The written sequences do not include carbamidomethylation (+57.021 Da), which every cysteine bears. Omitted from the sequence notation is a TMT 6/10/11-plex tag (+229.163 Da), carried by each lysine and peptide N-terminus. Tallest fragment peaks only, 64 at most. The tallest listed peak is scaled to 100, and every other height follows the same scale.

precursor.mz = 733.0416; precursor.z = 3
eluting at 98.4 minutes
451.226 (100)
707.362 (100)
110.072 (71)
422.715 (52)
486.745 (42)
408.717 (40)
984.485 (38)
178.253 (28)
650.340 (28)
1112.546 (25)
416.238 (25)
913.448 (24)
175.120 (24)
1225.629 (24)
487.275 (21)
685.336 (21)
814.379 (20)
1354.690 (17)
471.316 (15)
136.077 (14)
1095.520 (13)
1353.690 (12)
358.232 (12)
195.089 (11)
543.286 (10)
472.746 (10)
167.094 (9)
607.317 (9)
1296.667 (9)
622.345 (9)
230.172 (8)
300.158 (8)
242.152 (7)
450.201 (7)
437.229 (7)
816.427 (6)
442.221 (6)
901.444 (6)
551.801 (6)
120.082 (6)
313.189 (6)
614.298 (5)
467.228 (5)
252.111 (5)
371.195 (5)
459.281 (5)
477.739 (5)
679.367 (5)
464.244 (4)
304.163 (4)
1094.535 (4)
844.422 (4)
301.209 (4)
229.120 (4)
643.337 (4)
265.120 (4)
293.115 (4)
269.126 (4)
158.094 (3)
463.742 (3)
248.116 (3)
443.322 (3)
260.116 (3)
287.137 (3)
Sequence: ADAYGHGALQAVEAFYER
Est. probability: 0.99
Modifications: only the fixed ones
Mass error: +10.3 ppm
Share of listed intensity explained: 86%
Bonds covered: 17 of 17
Measured neutral mass: 2196.103 Da
Stretches of unproven order: none
What each peak is: b7^2 at 451.226, b5 at 707.362, imm. H at 110.072, b6^2 at 422.715, b8^2 at 486.745, y8 at 984.485, b4 at 650.340, y9 at 1112.546, b2 at 416.238, y7 at 913.448, y1 at 175.120, y10 at 1225.629, b3 at 487.275, y5 at 685.336, y6 at 814.379, y12 iso1 at 1354.690, imm. Y at 136.077, y9-17 at 1095.520, y12 at 1353.690, GH internal at 195.089, b9^2 at 543.286, GH-28 internal at 167.094, b10^2 at 607.317, y11 at 1296.667, a4 at 622.345, tag ion at 230.172, AVE internal at 300.158, LQ internal at 242.152, y3-17 at 450.201, a6 at 816.427, b7-18^2 at 442.221, b7 at 901.444, imm. F at 120.082, ALQ internal at 313.189, y4 at 614.298, y3 at 467.228, GHG internal at 252.111, AVEA internal at 371.195, a3 at 459.281, b8-18^2 at 477.739, a5 at 679.367, y2 at 304.163, y9-18 at 1094.535, b6 at 844.422, b1 at 301.209, VE internal at 229.120, YE-28 internal at 265.120, YE internal at 293.115, y1-17 at 158.094, y2-17 at 287.137

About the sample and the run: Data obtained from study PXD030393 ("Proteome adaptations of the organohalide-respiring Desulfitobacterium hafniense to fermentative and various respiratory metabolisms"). Material from Desulfitobacterium hafniense DCB-2 was analysed. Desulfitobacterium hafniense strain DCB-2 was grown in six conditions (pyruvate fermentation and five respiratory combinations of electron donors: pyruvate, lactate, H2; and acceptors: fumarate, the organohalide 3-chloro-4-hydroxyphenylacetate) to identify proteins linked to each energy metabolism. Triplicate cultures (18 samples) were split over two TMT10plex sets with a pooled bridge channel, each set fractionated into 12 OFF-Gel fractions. Sample conditions: strain: DCB-2; material: cells; extract: OFF-Gel peptide fraction; fraction: 03. Digestion of the proteins employed trypsin. Data were collected with HCD fragmentation on Orbitrap Fusion Lumos.